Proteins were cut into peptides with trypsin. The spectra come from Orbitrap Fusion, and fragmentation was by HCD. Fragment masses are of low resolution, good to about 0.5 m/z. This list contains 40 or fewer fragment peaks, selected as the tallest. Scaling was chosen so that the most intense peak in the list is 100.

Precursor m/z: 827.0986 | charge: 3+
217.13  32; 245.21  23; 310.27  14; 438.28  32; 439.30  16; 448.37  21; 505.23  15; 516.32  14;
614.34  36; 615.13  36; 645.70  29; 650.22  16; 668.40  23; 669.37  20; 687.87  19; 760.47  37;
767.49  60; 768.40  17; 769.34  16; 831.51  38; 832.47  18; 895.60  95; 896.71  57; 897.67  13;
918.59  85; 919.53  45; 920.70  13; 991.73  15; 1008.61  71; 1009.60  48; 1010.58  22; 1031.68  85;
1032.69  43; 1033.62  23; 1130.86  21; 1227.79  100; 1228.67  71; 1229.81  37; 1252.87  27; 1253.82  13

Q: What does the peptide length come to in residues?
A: It has 23 residues.

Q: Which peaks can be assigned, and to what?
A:
ion	m/z
y6	760.47
y7 +A	831.51
y8 +S	918.59
y9 +I	1031.68
y11 +PV	1227.79
y11++	614.34
y12++ +F	687.87
b5	438.28
b7 +TE	668.40
b8 +V	767.49
b9 +Q	895.60
b9++	448.37
b10 +L	1008.61
b10++	505.23
b12 +PF	1252.87
y4 or y9++	516.32
y10 or y20-H2O++	1130.86
b8 13C	768.40
y7 13C	832.47
b9 13C	896.71
y8 13C	919.53
b10 13C	1009.60
y9 13C	1032.69
y11 13C	1228.67
b12 13C	1253.82

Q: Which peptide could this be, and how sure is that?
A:
1. SGGHVTEVQLPFPVISADEIIDR | 99%

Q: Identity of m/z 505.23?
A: The m/z 505.23 peak is b10++, meaning the first 10 residues (SGGHVTEVQL), charge 2+.